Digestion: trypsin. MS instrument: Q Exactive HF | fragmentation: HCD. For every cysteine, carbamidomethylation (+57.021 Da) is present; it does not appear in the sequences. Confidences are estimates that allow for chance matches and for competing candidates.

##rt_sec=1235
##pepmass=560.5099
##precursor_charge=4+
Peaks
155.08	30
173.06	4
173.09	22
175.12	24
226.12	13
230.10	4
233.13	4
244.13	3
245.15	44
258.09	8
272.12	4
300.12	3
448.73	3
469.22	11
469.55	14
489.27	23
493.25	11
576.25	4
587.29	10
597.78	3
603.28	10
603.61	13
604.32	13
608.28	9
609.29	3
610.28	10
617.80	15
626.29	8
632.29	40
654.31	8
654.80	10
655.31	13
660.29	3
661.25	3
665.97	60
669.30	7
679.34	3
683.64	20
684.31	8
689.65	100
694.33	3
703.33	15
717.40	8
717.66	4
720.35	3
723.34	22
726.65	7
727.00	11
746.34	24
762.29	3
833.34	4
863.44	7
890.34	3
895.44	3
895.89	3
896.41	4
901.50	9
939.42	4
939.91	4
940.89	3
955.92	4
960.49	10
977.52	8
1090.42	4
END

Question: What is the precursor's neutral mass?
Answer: 2238.010 Da, from (m/z − 1.00728) × 4.

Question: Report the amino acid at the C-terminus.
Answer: Arginine (R)

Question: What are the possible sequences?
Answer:
1. ATATSCRPCPCPYIDASRR (0.99)

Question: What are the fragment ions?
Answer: 155.08 [b2-H2O], 173.09 [b2], 175.12 [y1], 226.12 [b3-H2O], 230.10 [PC-CO internal], 244.13 [b3], 245.15 [y4++], 258.09 [PC internal], 489.27 [y8++], 587.29 [y5-NH3], 603.28 [y14+++], 603.61 [y14+++ M+1], 604.32 [y5], 609.29 [y10-NH3++], 617.80 [y10++], 632.29 [y15+++], 665.97 [y16+++], 689.65 [y17+++], 717.40 [y6], 723.34 [y18+++], 746.34 [y12++], 863.44 [y7-NH3], 895.89 [y14-NH3++], 960.49 [y8-NH3], 977.52 [y8]